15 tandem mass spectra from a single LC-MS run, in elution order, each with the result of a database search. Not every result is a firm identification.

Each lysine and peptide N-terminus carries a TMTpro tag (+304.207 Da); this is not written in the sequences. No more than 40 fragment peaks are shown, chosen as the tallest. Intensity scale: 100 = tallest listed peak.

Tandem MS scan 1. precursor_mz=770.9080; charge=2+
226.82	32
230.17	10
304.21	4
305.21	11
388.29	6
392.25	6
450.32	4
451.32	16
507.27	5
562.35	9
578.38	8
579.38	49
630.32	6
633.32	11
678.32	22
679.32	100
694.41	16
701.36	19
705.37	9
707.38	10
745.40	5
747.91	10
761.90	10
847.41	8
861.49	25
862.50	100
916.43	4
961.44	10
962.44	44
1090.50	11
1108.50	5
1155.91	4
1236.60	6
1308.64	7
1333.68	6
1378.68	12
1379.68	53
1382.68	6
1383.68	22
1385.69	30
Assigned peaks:
y1 +K	451.32
y2 +Q	579.38
y3 +D	694.41
y5 +PA	862.50
b1 +S	392.25
b2 +S[Formyl]	507.27
b4 +GD	679.32
b6 +PA	847.41
b7 +D	962.44
b8 +Q	1090.50
y2-17	562.35
precursor-18(2+)	761.90
tag ion	305.21
Peptide: SS[Formyl]GDPADQK
How sure: fairly confident
Formula: C52[13C]14H107N13[15N]4O24
Monoisotopic mass: 1539.8026 Da
Matched intensity: 53%

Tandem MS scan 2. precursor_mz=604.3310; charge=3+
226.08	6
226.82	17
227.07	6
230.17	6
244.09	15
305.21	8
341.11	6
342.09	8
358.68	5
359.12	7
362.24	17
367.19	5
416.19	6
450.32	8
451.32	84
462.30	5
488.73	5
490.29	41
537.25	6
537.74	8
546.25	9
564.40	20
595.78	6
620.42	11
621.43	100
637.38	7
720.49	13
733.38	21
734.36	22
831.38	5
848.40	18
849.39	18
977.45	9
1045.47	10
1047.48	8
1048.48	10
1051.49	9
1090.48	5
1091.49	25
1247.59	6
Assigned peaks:
y1 +K	451.32
y2 +I	564.40
y3 +G	621.43
y4 +V	720.49
b1 +G	362.24
b2 +Q	490.29
b4 +NE	733.38
b5 +D	848.40
b6 +Q[Deamidated]	977.45
b7 +N	1091.49
b9 +VG	1247.59
b5-17	831.38
a2	462.30
internal NE-18	226.08
internal NE	244.09
internal NED-18	341.11
internal NED	359.12
tag ion	305.21
Peptide: GQNEDQ[Deamidated]NVGIK
How sure: tentative
Next best: GQN[Deamidated]EDQNVGIK - doubtful; GQNEDQN[Deamidated]VGIK - doubtful
Positional isomers that this scan does not fully resolve.

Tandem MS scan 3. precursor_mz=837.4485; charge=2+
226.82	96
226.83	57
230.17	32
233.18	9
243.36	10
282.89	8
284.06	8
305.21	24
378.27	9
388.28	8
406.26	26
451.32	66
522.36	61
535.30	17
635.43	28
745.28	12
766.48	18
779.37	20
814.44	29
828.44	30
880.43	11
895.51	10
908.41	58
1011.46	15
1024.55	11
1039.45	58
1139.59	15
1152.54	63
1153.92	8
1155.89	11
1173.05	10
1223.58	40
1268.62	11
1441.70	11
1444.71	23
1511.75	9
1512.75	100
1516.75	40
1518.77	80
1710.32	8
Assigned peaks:
y1 +K	451.32
y2 +A	522.36
y3 +L	635.43
y4 +M	766.48
y7 +S[Formyl]EE	1139.59
y8 +E	1268.62
b1 +T	406.26
b2 +E	535.30
b4 +S[Formyl]E	779.37
b5 +E	908.41
b6 +M	1039.45
b7 +L	1152.54
b8 +A	1223.58
a1	378.27
a6	1011.46
precursor-18(2+)	828.44
tag ion	305.21
Peptide: TES[Formyl]EEMLAK
How sure: fairly confident
Formula: C59[13C]14H122N12[15N]4O25S
Monoisotopic mass: 1672.8839 Da
Matched intensity: 48%

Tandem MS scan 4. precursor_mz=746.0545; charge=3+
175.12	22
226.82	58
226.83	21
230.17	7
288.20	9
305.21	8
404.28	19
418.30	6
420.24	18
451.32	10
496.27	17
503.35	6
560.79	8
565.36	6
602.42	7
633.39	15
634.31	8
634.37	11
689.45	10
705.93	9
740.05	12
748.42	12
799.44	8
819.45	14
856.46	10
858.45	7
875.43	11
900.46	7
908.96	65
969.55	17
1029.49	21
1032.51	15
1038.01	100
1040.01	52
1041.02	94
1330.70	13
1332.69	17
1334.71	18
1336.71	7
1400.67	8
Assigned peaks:
y1 +R	175.12
y7	799.44
y8 +G	856.46
y9 +L	969.55
y10(2+) +E[Cation:Na]	560.79
y16(2+)	858.45
y17(2+) +T	908.96
b1 +D	420.24
b3 +TI	634.37
b4 +N	748.42
b5 +A	819.45
y13-17	1400.67
y17-17(2+)	900.46
precursor-18(3+)	740.05
tag ion	305.21
Peptide: DTINAPAEELGPSQLAQR with a sodium ion in place of a proton (+21.982 Da) (unlocalised)
How sure: fairly confident

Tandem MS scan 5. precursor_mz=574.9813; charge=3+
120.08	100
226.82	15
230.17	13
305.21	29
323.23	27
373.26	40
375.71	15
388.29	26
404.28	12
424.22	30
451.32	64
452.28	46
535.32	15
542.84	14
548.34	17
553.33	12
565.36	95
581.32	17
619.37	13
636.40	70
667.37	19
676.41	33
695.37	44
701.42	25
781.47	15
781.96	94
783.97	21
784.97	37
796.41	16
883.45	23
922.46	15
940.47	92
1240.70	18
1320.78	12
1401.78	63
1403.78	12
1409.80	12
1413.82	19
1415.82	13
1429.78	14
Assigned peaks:
y1 +K	451.32
y2 +N	565.36
y3 +A	636.40
b1 +F	452.28
b2 +T	553.33
b3 +N	667.37
b4 +T[Formyl]	796.41
b5 +S	883.45
b6 +G	940.47
y2-17	548.34
y3-17	619.37
b2-18	535.32
b6-18	922.46
immonium F	120.08
tag ion	305.21
Peptide: FTNT[Formyl]SGFANK
How sure: leaning
Next best: FT[Formyl]NTSGFANK - doubtful
Positional isomers that this scan does not fully resolve.

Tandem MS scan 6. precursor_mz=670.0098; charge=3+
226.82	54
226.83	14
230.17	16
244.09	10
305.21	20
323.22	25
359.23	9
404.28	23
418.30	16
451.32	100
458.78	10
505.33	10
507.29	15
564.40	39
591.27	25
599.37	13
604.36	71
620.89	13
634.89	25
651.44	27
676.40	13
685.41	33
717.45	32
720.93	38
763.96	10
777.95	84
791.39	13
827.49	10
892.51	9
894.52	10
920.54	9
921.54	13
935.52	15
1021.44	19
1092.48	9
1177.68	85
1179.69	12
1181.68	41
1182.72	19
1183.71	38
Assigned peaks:
y5	591.27
y7 +TV	791.39
y9 +S[Formyl]D	1021.44
y10 +A	1092.48
b3 +ELG	604.36
b4 +I	717.45
b5-18	827.49
tag ion	305.21
Peptide: ELGIQAAS[Formyl]DTVGETER
How sure: tentative

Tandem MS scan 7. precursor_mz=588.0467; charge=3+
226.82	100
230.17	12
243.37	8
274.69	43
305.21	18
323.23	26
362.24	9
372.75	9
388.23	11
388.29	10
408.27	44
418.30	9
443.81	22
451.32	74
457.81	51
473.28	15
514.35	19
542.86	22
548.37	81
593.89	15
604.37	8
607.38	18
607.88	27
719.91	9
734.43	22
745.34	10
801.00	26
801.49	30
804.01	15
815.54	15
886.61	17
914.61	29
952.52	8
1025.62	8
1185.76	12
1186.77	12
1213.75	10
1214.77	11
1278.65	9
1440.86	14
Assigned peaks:
y1 +K	451.32
y2 +P	548.37
y2(2+)	274.69
y4 +GE	734.43
b4(2+)	372.75
b5 +A	815.54
b5(2+)	408.27
b6 +V	914.61
b6(2+)	457.81
b7(2+) +I	514.35
b8(2+) +G	542.86
b9 +E	1213.75
b9(2+)	607.38
a6	886.61
a9	1185.76
tag ion	305.21
b9(2+)+i	607.88
a9+i	1186.77
Peptide: RAIVAVIGEPK as its M+1 isotope
How sure: confident
Formula: C68[13C]14H143N17[15N]4O20
Monoisotopic mass: 1760.1169 Da
Matched intensity: 58%

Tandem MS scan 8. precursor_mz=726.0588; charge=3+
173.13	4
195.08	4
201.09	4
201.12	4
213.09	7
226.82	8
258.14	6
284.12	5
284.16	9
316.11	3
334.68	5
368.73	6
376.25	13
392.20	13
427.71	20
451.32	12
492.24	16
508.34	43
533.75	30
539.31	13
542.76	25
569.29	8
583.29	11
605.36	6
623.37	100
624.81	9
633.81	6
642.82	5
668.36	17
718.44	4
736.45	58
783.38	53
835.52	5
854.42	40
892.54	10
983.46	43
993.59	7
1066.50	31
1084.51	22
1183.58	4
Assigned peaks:
y1 +K	451.32
y2 +G	508.34
y3 +N[Deamidated]	623.37
y4 +I	736.45
y4(2+)	368.73
y5 +V	835.52
y6 +G	892.54
y7 +T	993.59
b1 +A	376.25
b2 +Y	539.31
b3 +E	668.36
b4 +D	783.38
b5 +A	854.42
b6 +E	983.46
b7 +T	1084.51
b8 +V	1183.58
y3-18	605.36
y4-18	718.44
b7-18	1066.50
internal TV-28	173.13
internal AE	201.09
internal TV	201.12
internal VTG	258.14
internal EDA	316.11
Peptide: AYEDAETVTGVIN[Deamidated]GK
How sure: confident
Formula: C83[13C]14H156N18[15N]4O33
Monoisotopic mass: 2175.1556 Da
Matched intensity: 74%

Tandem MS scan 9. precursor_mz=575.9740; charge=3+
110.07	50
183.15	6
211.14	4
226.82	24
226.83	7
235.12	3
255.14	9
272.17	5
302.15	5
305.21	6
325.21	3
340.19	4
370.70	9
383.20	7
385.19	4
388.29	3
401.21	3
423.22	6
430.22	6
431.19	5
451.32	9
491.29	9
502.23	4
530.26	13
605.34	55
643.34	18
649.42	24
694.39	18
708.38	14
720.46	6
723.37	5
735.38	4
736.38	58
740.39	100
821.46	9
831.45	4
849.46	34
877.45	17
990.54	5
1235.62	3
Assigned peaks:
y2 +PR	272.17
y3 +T[Formyl]	401.21
y4 +E	530.26
y5 +L	643.34
y6 +P	740.39
y6(2+)	370.70
y7 +H	877.45
y8 +L	990.54
y10 +NM	1235.62
b1 +W	491.29
b2 +N	605.34
b3 +M	736.38
b4 +L	849.46
y2-17	255.14
y3-18	383.20
y6-17	723.37
y7-18(2+)	430.22
b4-18	831.45
a3	708.38
a4	821.46
internal PL-28	183.15
internal PL	211.14
internal HP	235.12
internal PLE	340.19
immonium H	110.07
tag ion	305.21
Peptide: WNMLHPLET[Formyl]PR
How sure: fairly confident
Formula: C72[13C]7H121N19[15N]2O20S
Monoisotopic mass: 1724.8993 Da
Matched intensity: 79%

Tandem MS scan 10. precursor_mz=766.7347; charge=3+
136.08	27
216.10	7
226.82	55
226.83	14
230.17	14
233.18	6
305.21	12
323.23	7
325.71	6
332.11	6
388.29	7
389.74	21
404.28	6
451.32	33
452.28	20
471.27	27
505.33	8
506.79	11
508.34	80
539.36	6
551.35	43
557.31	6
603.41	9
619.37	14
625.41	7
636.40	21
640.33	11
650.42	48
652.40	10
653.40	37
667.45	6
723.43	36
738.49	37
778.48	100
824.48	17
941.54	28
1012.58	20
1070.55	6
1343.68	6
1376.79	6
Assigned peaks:
y1 +K	451.32
y2 +G	508.34
y3 +Q	636.40
y4 +S	723.43
y5 +T	824.48
y7 +S[Formyl]M	1070.55
b1 +F	452.28
b2 +V	551.35
b3 +V	650.42
b4 +Q	778.48
b5 +Y	941.54
b6 +A	1012.58
b9 +TDS[Formyl]	1343.68
y3-17	619.37
internal SQ	216.10
internal TDS[Formyl]	332.11
immonium Y	136.08
tag ion	305.21
Peptide: FVVQYATDS[Formyl]MTSQGK
How sure: fairly confident
Formula: C89[13C]14H162N20[15N]4O32S
Monoisotopic mass: 2297.1859 Da
Matched intensity: 63%

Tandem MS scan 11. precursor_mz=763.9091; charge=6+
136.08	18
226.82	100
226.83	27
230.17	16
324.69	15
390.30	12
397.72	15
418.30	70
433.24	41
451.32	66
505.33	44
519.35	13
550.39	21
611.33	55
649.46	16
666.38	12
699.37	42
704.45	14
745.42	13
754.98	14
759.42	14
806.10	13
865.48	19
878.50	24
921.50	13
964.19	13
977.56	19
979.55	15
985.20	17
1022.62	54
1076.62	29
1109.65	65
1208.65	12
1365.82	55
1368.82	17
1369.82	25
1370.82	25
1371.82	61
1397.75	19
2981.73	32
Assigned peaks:
y7	921.50
y11	1397.75
y11(2+)	699.37
b1 +L	418.30
b2 +T	519.35
b3 +M[Oxidation]	666.38
b5 +QA	865.48
a1	390.30
immonium Y	136.08
Peptide: LTM[Oxidation]QALNELYQPGGINVGLNHGAVAGAGIPEHLHYHVIPR as its M+1 isotope
How sure: tentative

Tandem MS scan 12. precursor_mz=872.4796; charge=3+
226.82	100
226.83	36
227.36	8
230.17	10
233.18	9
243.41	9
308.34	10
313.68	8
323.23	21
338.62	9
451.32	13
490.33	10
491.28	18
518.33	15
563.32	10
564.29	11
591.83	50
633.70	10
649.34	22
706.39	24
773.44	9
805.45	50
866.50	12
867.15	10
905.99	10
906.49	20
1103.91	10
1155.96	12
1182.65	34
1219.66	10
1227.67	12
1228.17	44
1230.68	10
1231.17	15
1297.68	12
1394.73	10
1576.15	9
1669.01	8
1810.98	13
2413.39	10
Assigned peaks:
y5	564.29
y7(2+) +KE	563.32
y8 +G	1182.65
y8(2+)	591.83
y9 +N[Deamidated]	1297.68
y9(2+)	649.34
y14	1810.98
y14(2+)	905.99
b2 +NV	518.33
b4 +MG	706.39
b5 +V	805.45
b9	1219.66
a2	490.33
y14(2+)+i	906.49
Peptide: NVMGVPAVFVN[Deamidated]GKEFGQGR
How sure: leaning

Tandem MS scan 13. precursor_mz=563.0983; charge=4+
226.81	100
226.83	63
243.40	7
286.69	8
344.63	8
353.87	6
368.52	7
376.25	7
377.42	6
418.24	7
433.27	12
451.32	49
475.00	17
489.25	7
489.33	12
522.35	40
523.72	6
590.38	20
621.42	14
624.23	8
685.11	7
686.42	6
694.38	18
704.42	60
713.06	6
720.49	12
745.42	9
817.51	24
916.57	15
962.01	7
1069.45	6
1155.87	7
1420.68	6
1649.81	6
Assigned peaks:
y1 +K	451.32
y2 +A	522.35
y3 +V	621.42
y4 +V	720.49
b1 +A	376.25
b2 +L	489.33
b3 +T	590.38
b4 +N	704.42
b5 +L	817.51
b6 +V	916.57
b4-18	686.42
Peptide: ALTNLVGN[Deamidated]GVATIVVAK
How sure: fairly confident
Formula: C89[13C]14H179N21[15N]4O29
Monoisotopic mass: 2248.3652 Da
Matched intensity: 44%

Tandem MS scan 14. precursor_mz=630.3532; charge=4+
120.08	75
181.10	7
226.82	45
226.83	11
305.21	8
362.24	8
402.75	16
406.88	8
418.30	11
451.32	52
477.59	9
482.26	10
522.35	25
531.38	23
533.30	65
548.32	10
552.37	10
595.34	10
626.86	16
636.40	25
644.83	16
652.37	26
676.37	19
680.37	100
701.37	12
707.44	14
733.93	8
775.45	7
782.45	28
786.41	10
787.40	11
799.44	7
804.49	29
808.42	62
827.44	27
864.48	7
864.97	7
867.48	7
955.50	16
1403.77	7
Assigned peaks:
y1 +K	451.32
y2 +A	522.35
y3 +N	636.40
y4 +A	707.44
y5 +P	804.49
y5(2+)	402.75
y9(2+)	626.86
y11(2+) +TI	733.93
y12(2+) +P	782.45
b1 +G	362.24
b3 +GN	533.30
b4 +F	680.37
b5 +F	827.44
b6 +Q	955.50
a4	652.37
a5	799.44
immonium F	120.08
tag ion	305.21
Peptide: GGNFFQPTILVDVPANAK, carrying a sodium ion in place of a proton (+21.982 Da) at an undetermined site
How sure: fairly confident

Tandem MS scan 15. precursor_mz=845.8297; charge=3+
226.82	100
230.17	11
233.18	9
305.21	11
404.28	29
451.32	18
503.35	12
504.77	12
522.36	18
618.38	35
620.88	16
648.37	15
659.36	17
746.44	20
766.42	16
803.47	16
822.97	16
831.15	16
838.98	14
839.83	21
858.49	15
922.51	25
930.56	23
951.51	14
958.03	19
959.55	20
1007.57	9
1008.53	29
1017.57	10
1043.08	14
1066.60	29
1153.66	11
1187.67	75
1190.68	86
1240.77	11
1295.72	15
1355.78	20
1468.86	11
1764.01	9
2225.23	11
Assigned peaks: nothing assigned
Peptide: none found

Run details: Proteins were subjected to digestion with trypsin. Acquired on Orbitrap Fusion Lumos.